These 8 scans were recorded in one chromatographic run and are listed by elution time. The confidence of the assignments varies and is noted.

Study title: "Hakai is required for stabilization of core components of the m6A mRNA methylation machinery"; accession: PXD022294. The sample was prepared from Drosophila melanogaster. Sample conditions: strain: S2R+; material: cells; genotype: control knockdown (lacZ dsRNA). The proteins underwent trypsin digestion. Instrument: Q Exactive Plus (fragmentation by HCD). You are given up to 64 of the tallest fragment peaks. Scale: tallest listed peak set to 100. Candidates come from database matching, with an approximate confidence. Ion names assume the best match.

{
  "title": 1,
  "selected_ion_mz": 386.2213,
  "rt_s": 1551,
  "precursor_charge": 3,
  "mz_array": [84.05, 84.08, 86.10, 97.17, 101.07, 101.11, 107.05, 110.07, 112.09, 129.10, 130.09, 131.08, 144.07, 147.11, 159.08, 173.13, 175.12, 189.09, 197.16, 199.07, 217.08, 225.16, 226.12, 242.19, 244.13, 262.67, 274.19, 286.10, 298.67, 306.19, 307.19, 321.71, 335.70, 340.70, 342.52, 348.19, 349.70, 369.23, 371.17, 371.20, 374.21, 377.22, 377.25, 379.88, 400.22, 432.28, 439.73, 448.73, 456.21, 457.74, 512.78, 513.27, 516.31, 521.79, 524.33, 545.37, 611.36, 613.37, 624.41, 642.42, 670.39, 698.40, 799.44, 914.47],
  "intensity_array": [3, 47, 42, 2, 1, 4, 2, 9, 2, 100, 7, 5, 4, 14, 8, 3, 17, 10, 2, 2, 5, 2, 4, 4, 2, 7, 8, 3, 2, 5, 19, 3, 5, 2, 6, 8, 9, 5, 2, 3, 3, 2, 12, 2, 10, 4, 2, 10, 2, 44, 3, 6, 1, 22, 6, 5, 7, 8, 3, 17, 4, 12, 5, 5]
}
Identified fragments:
175.12 → y_1
274.19 → y_2
524.33 → y_4
262.67 → y_4²⁺
611.36 → y_5
306.19 → y_5²⁺
698.40 → y_6
349.70 → y_6²⁺
799.44 → y_7
400.22 → y_7²⁺
914.47 → y_8
457.74 → y_8²⁺
521.79 → y_9²⁺
348.19 → y_9³⁺
242.19 → b_2
340.70 → y_6-H2O²⁺
448.73 → y_8-H2O²⁺
512.78 → y_9-H2O²⁺
513.27 → y_9-NH3²⁺
225.16 → b_2-NH3
379.88 → p-H2O³⁺
189.09 → int. TS
199.07 → int. DT-H2O
217.08 → int. DT
244.13 → int. KD
84.08 → immonium K-NH3
86.10 → immonium L/I
101.11 → immonium K
110.07 → immonium H
112.09 → immonium R-NH3
Hits:
#1 LKDTSSHLVR selected as M+1 | 0.99

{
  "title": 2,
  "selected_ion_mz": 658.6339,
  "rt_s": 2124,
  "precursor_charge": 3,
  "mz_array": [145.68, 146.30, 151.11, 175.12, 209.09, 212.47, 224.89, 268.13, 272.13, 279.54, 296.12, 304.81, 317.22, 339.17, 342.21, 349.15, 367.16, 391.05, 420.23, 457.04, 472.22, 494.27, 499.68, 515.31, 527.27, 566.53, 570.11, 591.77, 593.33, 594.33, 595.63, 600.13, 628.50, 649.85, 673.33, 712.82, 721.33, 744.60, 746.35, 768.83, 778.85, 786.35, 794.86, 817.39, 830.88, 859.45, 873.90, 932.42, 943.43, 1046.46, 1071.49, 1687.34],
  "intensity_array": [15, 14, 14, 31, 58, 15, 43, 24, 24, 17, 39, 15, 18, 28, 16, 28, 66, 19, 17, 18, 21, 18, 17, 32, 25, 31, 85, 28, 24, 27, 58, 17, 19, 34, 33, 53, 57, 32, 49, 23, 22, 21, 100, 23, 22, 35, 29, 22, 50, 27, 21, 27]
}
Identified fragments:
175.12 → y_1
527.27 → y_4
943.43 → y_8
472.22 → y_8²⁺
1071.49 → y_9
721.33 → y_12²⁺
794.86 → y_13²⁺
873.90 → y_15²⁺
591.77 → y_10-NH3²⁺
712.82 → y_12-NH3²⁺
786.35 → y_13-NH3²⁺
209.09 → b_2-H2O
296.12 → b_3-H2O
367.16 → b_4-H2O
Hits:
#1 EPSAFQNQQSTNNSQHR selected as M+1 | 0.90

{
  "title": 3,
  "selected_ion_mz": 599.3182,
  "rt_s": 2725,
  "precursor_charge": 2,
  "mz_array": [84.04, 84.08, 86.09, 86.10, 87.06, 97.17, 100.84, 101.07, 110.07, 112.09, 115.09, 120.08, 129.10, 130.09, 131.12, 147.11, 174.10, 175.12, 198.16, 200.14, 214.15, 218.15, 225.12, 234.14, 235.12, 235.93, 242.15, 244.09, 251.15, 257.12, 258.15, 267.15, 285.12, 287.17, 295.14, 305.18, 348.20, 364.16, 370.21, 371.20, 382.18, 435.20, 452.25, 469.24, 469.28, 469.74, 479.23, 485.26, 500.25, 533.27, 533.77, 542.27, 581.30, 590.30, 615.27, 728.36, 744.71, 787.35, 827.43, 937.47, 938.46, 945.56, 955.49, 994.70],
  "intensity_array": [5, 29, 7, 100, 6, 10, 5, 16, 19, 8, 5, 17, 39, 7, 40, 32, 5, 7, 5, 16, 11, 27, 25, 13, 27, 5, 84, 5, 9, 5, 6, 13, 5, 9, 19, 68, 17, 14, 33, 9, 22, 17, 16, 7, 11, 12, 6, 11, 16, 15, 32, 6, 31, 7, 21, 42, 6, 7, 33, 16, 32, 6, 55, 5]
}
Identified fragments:
147.11 → y_1
234.14 → y_2
371.20 → y_3
500.25 → y_4
615.27 → y_5
728.36 → y_6
827.43 → y_7
955.49 → y_8
542.27 → y_9²⁺
242.15 → b_2
370.21 → b_3
469.28 → b_4
129.10 → y_1-H2O
130.09 → y_1-NH3
937.47 → y_8-H2O
938.46 → y_8-NH3
469.24 → y_8-H2O²⁺
469.74 → y_8-NH3²⁺
533.27 → y_9-H2O²⁺
533.77 → y_9-NH3²⁺
225.12 → b_2-NH3
452.25 → b_4-NH3
214.15 → a_2
590.30 → p-NH3²⁺
257.12 → int. QQ
84.04 → immonium E-H2O
84.08 → immonium K-NH3
86.10 → immonium L/I
101.07 → immonium Q
110.07 → immonium H
Hits:
#1 LQQVLDEHSK selected as M+1 | 0.99

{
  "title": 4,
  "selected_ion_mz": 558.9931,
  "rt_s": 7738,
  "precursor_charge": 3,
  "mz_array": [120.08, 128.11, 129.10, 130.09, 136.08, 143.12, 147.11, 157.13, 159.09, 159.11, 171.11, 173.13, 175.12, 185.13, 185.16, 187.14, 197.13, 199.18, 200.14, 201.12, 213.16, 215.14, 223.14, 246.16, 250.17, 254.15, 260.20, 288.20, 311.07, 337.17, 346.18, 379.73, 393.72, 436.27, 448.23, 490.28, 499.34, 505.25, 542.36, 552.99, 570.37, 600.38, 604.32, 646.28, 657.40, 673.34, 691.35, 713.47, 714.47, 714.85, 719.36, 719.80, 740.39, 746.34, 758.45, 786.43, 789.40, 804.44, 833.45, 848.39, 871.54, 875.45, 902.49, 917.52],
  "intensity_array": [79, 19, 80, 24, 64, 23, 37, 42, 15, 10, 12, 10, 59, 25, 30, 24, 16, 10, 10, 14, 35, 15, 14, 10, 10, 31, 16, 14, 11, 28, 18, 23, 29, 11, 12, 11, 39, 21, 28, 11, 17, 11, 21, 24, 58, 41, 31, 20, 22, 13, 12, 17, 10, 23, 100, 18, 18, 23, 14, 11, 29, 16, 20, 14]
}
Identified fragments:
175.12 → y_1
499.34 → y_4
250.17 → y_4²⁺
570.37 → y_5
657.40 → y_6
758.45 → y_7
379.73 → y_7²⁺
871.54 → y_8
436.27 → y_8²⁺
448.23 → b_4
505.25 → b_5
604.32 → b_6
691.35 → b_7
346.18 → b_7²⁺
804.44 → b_8
917.52 → b_9
673.34 → b_7-H2O
337.17 → b_7-H2O²⁺
786.43 → b_8-H2O
393.72 → b_8-H2O²⁺
552.99 → p-H2O³⁺
Hits:
#1 [Delta:H(2)C(2)]-HANVGVSLLTSAPVKR | 0.35
#2 something else | 0.65

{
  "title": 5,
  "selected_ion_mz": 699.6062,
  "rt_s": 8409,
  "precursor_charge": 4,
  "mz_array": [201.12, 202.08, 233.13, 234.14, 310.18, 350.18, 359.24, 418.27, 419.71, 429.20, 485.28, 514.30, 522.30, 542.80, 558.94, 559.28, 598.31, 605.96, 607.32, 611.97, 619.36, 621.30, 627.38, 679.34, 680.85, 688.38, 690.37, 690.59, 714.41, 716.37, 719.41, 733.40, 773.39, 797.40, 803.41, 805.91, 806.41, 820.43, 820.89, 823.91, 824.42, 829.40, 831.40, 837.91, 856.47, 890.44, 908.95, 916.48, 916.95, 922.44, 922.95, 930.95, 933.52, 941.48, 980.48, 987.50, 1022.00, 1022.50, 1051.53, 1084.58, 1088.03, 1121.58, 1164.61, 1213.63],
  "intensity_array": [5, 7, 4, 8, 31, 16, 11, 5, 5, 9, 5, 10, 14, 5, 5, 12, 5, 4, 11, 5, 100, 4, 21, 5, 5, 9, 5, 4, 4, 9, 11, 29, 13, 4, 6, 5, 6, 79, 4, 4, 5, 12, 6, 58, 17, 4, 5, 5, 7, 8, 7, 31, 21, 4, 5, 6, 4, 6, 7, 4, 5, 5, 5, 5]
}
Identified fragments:
359.24 → y_3
522.30 → y_4
619.36 → y_5
310.18 → y_5²⁺
733.40 → y_6
820.43 → y_7
933.52 → y_8
514.30 → b_5
627.38 → b_6
714.41 → b_7
680.85 → b_12²⁺
716.37 → b_13²⁺
773.39 → b_14²⁺
837.91 → b_15²⁺
558.94 → b_15³⁺
930.95 → b_16²⁺
987.50 → b_17²⁺
1088.03 → b_19²⁺
803.41 → y_7-NH3
916.48 → y_8-NH3
829.40 → b_15-NH3²⁺
922.44 → b_16-NH3²⁺
1022.00 → b_18-H2O²⁺
1022.50 → b_18-NH3²⁺
201.12 → int. LS
202.08 → int. SN
559.28 → b_15³⁺ iso1
Hits:
#1 KLSNAISNKM[Oxidation]EQANEWLSNPYALR selected as M+2 | 0.99

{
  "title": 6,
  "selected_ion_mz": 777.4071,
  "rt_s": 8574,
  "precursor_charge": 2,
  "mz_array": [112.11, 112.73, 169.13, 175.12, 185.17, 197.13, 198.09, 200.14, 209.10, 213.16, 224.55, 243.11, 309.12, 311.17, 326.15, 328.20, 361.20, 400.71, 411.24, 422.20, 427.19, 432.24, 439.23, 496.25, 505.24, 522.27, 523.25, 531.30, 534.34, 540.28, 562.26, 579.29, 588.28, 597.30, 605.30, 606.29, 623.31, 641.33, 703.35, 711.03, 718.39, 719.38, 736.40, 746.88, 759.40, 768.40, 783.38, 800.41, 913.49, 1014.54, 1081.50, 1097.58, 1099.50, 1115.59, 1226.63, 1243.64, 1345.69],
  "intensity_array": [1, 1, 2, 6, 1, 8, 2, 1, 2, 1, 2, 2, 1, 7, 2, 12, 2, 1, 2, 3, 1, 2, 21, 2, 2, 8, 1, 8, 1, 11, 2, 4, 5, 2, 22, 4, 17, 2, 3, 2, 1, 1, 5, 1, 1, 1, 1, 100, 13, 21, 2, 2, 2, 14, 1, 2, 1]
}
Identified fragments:
175.12 → y_1
361.20 → y_2
432.24 → y_3
531.30 → y_4
703.35 → y_6
800.41 → y_7
400.71 → y_7²⁺
913.49 → y_8
1014.54 → y_9
1115.59 → y_10
1243.64 → y_11
197.13 → b_2
311.17 → b_3
439.23 → b_4
540.28 → b_5
641.33 → b_6
783.38 → y_7-NH3
1097.58 → y_10-H2O
1226.63 → y_11-NH3
422.20 → b_4-NH3
522.27 → b_5-H2O
523.25 → b_5-NH3
623.31 → b_6-H2O
736.40 → b_7-H2O
112.11 → a_1
169.13 → a_2
411.24 → a_4
768.40 → p-H2O²⁺
243.11 → int. NQ
Hits:
#1 [Delta:H(2)C(2)]-LGNQTTIPGDVAWR | 0.85
#2 something else | 0.15

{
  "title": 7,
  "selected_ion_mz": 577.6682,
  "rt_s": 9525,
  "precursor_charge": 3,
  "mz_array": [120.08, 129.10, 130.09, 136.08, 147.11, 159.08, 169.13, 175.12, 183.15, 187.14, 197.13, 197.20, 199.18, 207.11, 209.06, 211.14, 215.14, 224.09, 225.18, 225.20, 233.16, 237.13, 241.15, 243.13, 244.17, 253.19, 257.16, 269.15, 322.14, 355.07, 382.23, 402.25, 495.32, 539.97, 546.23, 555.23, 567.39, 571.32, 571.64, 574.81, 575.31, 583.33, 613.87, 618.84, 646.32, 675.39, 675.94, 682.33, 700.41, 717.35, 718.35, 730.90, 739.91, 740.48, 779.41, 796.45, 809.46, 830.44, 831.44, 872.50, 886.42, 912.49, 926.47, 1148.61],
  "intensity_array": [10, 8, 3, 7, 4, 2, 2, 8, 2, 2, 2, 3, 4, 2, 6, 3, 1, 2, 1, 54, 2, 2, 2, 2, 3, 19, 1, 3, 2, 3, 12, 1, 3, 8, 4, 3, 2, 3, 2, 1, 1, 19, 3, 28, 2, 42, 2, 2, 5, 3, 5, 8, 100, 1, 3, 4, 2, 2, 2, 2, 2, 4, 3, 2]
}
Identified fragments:
175.12 → y_1
402.25 → y_3
700.41 → y_6
912.49 → y_8
583.33 → y_10²⁺
618.84 → y_11²⁺
675.39 → y_12²⁺
739.91 → y_13²⁺
796.45 → y_14²⁺
253.19 → b_2
382.23 → b_3
495.32 → b_4
257.16 → y_2-NH3
1148.61 → y_10-NH3
574.81 → y_10-NH3²⁺
730.90 → y_13-H2O²⁺
225.20 → a_2
215.14 → int. LE-CO
243.13 → int. LE
575.31 → y_10-NH3²⁺ iso1
Hits:
#1 [Delta:H(2)C(2)]-LLELAPRPDVAQQVR | 0.80
#2 something else | 0.20

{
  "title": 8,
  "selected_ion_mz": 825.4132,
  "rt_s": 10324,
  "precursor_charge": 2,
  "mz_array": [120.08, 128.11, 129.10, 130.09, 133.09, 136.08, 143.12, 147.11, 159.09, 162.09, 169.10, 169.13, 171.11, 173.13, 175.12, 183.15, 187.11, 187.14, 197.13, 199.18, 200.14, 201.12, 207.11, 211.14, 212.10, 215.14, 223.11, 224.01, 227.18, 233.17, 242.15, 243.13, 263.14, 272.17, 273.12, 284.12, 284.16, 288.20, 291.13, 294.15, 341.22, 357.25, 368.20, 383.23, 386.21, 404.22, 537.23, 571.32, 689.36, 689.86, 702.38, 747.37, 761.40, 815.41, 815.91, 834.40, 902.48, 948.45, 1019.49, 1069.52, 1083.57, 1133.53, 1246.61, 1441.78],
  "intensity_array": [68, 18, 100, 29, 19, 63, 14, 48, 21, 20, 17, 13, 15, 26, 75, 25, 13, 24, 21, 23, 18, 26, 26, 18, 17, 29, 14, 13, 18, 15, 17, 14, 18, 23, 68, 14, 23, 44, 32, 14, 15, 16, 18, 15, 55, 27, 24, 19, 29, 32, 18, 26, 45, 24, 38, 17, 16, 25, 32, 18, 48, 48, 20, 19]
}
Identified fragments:
147.11 → y_1
294.15 → y_2
537.23 → y_4
747.37 → y_6
834.40 → y_7
948.45 → y_8
1019.49 → y_9
1133.53 → y_10
1246.61 → y_11
291.13 → b_2
404.22 → b_3
702.38 → b_6
129.10 → y_1-H2O
130.09 → y_1-NH3
1069.52 → y_10-CH4SO
273.12 → b_2-H2O
386.21 → b_3-H2O
162.09 → a_1
263.14 → a_2
341.22 → int. LLN
120.08 → immonium F
Hits:
#1 [Acetyl]-FTLLNANSPINEM[Oxidation]K | 0.80
#2 something else | 0.20